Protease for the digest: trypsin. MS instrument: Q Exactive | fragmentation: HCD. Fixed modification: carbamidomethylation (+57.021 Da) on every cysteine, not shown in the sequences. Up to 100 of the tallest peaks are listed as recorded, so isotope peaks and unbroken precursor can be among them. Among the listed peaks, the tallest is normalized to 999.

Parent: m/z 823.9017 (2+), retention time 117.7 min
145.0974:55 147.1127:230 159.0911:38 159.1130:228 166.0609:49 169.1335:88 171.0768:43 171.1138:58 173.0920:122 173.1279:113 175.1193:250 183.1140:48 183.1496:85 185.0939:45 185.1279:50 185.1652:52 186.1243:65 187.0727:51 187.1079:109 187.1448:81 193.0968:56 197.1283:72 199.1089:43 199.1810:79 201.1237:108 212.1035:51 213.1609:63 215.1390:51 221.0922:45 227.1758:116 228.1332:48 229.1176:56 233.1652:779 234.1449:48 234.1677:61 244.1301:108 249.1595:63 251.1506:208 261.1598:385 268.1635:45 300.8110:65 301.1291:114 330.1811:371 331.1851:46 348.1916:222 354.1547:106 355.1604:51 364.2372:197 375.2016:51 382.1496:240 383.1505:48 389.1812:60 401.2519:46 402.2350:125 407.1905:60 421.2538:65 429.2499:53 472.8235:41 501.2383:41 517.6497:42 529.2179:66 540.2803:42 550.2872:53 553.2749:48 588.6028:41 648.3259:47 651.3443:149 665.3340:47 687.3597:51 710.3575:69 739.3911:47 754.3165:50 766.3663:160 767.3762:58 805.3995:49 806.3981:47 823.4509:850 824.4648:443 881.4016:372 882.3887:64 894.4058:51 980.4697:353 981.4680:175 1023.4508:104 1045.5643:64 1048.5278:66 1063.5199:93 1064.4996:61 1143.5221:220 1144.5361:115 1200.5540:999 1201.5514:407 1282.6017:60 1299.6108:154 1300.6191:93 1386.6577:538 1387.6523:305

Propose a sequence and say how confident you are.
FISVGYVDDTEFVR, 90%

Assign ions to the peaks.
  1200.5540 y10
  233.1652 a2
  1386.6577 y12
  1201.5514 y10 isotope
  261.1598 b2
  881.4016 y7
  330.1811 b3-H2O
  980.4697 y8
  1387.6523 y12 isotope
  175.1193 y1
  159.1130 internal-SV-CO
  348.1916 b3
  1143.5221 y9
  981.4680 y8 isotope
  766.3663 y6
  1299.6108 y11
  651.3443 y5
  173.1279 internal-IS-CO
  187.1079 internal-SV
  244.1301 internal-SVG
  201.1237 internal-IS
  1300.6191 y11 isotope
  421.2538 y3
  234.1677 a2 isotope
  407.1905 internal-SVGY
  1282.6017 y11-NH3
  767.3762 y6 isotope
  193.0968 internal-GY-CO
  429.2499 b4-H2O
  183.1140 internal-IS-H2O
  331.1851 b3-H2O isotope
  221.0922 internal-GY

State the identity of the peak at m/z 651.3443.
Ion: y5. m/z: 651.3443. Corresponds to the last 5 residues (TEFVR), charge 1+.

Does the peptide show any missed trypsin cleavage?
No.

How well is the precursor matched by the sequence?
The computed m/z is 823.9067; the error is therefore -6.0 ppm.

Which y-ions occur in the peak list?
y1, y3, y5, y6, y7, y8, y9, y10, y11 and y12.